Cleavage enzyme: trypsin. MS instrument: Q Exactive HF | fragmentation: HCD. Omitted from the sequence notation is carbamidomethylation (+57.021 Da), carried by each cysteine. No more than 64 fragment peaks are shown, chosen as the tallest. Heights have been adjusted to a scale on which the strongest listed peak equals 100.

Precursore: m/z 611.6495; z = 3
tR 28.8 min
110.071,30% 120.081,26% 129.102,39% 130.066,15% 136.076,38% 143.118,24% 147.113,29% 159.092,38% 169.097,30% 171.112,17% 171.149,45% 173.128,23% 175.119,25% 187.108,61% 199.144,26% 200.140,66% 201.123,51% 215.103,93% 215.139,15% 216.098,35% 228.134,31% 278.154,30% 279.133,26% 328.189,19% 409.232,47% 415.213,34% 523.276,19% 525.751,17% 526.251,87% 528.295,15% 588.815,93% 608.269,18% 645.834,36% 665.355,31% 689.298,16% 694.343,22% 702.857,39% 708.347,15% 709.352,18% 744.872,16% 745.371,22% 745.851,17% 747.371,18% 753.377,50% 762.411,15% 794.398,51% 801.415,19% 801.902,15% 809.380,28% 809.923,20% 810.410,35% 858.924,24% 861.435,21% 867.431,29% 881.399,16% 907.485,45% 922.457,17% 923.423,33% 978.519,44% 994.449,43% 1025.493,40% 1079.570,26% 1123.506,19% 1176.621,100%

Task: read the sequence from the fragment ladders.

With m/z 611.6495 and charge 3+, the precursor has a neutral mass of 1831.927 Da.

The y ladder begins at 19.018 (water plus a proton) and is read from the C-terminus:
y1 147.113: +128.095 = K
y2 278.154: +131.041 = M
y3 415.213: +137.059 = H
y4 528.295: +113.082 = L/I
y5 665.355: +137.060 = H
y6 794.398: +129.043 = E
y7 907.485: +113.087 = L/I
y8 978.519: +71.034 = A
y9 1079.570: +101.051 = T
y10 1176.621: +97.051 = P
Delta (MH+ - last y): 656.31 = a stretch of undetermined residues

b series, N-terminal residue first, counted from a proton (1.007):
b2 215.103: +214.096 = a gap consistent with D + V
b3 328.189: +113.086 = L/I

From b 328.189, y 1176.621 and the neutral mass: 329.13 = a stretch of undetermined residues

From these steps alone: <gap 214.096>L<gap 329.13>PTALEHLHMK. Any L could be I.

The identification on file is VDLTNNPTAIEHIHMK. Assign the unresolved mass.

214.096: VD, 214.095 by calculation
329.13: TNN, 329.134 by calculation
Calculated mass 1831.925 Da; observed 1831.927 Da.

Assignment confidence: 0.99
Labelled peaks:
110.071 imm H
129.102 y1-18
147.113 y1
187.108 a2
215.103 b2
215.139 int. LT
216.098 int. TN
278.154 y2
328.189 b3
415.213 y3
526.251 b5-17
528.295 y4
588.815 y10^2
645.834 y11^2
665.355 y5
694.343 y12-17^2
702.857 y12^2
744.872 y13-17^2
745.371 y13-17^2 M+1
753.377 y13^2
794.398 y6
801.415 y14-17^2
809.923 y14^2
858.924 y15-17^2
867.431 y15^2
907.485 y7
978.519 y8
1079.570 y9
1176.621 y10
Likely co-fragmented peptide: AGNVLHDGWGDWNPHR (3+), giving y1 175.119, y3 409.232, y4 523.276, y5 709.352, y7 881.399